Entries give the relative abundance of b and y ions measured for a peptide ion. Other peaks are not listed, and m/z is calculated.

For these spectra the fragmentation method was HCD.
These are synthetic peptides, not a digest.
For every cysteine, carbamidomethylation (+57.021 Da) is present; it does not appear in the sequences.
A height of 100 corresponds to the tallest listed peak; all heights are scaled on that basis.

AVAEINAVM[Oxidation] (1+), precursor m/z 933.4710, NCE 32
166.053 46 y1
171.113 30 b2
242.150 41 b3
265.122 53 y2
336.159 16 y3
371.193 100 b4
450.202 26 y4
484.277 21 b5
563.286 13 y5
598.320 28 b6
669.357 59 b7
768.425 10 b8

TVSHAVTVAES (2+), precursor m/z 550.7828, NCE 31
106.050 38 y1
201.123 17 b2
235.092 25 y2
306.130 14 y3
348.687 4 b7(2+)
398.222 16 b8(2+)
425.214 13 b4
433.740 13 b9(2+)
496.251 42 b5
595.320 65 b6
696.367 74 b7
795.436 68 b8
866.473 100 b9
900.442 5 y9
995.516 12 b10

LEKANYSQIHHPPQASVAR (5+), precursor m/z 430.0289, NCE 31
175.119 76 y1
243.134 13 b2
246.156 68 y2
316.180 7 y6(2+)
345.224 60 y3
360.190 2 b6(2+)
364.706 11 y7(2+)
413.233 29 y8(2+)
432.257 100 y4
473.577 7 b12(3+)
481.762 8 y9(2+)
503.294 87 y5
524.277 2 b9(2+)
548.615 7 b14(3+)
550.291 12 y10(2+)
556.309 3 b5
592.807 11 b10(2+)
631.352 14 y6
661.336 29 b11(2+)
709.862 11 b12(2+)
714.379 7 y13(2+)
719.372 3 b6
728.405 10 y7
825.458 30 y8
934.463 7 b8
962.517 3 y9
1047.547 2 b9
1184.606 7 b10

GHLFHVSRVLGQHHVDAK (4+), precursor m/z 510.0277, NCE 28
147.113 18 y1
167.092 12 y3(2+)
195.088 61 b2
218.150 82 y2
285.156 12 y5(2+)
308.172 24 b3
353.685 6 y6(2+)
467.754 9 b8(2+)
528.290 15 y14(3+)
535.955 9 b14(3+)
568.978 6 b15(3+)
569.304 15 y5
577.313 36 y15(3+)
602.341 6 b11(2+)
607.320 100 b16(3+)
615.008 39 y16(3+)
630.999 9 b17(3+)
666.370 12 b12(2+)
673.868 6 y12(2+)
691.367 6 b6
723.402 12 y13(2+)
734.900 12 b13(2+)
791.932 9 y14(2+)

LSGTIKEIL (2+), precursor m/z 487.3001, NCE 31
132.102 52 y1
201.123 50 b2
245.186 11 y2
359.193 19 b4
472.277 16 b5
502.324 41 y4
600.372 7 b6
615.408 14 y5
729.414 100 b7
773.477 34 y7
842.498 37 b8
860.509 47 y8

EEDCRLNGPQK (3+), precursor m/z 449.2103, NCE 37
147.113 92 y1
186.616 17 y3(2+)
215.126 8 y4(2+)
259.092 4 b2
275.171 16 y2
372.224 60 y3
406.741 23 y7(2+)
429.246 100 y4
486.756 68 y8(2+)
543.289 39 y5
544.269 83 y9(2+)
608.791 9 y10(2+)
656.373 13 y6
803.335 5 b6
812.474 3 y7

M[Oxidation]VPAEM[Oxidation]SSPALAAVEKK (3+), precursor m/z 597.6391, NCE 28
147.113 3 y1
247.111 18 b2
275.208 4 y2
379.742 1 y7(2+)
404.250 2 y3
463.787 7 y9(2+)
503.319 2 y4
544.244 1 b5
574.356 5 y5
624.337 2 y12(2+)
645.393 7 y6
688.858 3 y13(2+)
724.377 4 y14(2+)
758.477 3 y7
772.903 100 y15(2+)
822.437 2 y16(2+)
829.514 1 y8
865.343 1 b8
926.567 15 y9
1013.599 2 y10
1033.433 1 b10
1100.631 3 y11